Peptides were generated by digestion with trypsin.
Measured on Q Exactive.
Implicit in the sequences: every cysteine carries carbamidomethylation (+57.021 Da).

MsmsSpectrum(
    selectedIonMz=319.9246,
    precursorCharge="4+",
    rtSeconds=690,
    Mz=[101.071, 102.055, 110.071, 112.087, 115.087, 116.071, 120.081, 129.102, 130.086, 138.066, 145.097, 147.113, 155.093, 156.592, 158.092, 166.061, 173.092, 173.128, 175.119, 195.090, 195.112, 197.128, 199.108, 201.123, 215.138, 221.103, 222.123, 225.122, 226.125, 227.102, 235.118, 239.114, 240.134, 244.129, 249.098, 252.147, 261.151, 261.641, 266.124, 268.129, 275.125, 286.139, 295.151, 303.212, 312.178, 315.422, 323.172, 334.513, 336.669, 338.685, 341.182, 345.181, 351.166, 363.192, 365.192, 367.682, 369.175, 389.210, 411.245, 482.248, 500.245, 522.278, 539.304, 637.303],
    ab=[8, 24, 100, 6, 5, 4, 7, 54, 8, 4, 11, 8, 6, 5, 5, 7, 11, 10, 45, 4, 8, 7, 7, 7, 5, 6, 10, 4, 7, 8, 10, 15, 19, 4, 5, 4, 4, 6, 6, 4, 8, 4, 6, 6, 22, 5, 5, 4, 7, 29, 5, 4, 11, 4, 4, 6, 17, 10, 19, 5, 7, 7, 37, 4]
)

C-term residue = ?
Arginine, symbol R.

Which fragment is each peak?
* 175.119 = y1+ +R
* 312.178 = y2+ +H
* 156.592 = y2++
* 411.245 = y3+ +V
* 539.304 = y4+ +Q
* 338.685 = y5++ +H
* 226.125 = y5+++
* 389.210 = y6++ +T
* 158.092 = y1-NH3+
* 295.151 = y2-NH3+
* 522.278 = y4-NH3+
* 261.641 = y4-NH3++
* 240.134 = b2-H2O+
* 369.175 = b3-H2O+
* 102.055 = a1+
* 315.422 = parent-H2O++++
* 197.128 = int LT-H2O
* 215.138 = int LT
* 221.103 = int TH-H2O
* 239.114 = int TH
* 266.124 = int HQ
* 365.192 = int HQV
* 101.071 = imm Q
* 110.071 = imm H
* 112.087 = imm R-NH3

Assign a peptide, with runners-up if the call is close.
EKELTHQVHR
Assignment confidence: near certain, 99%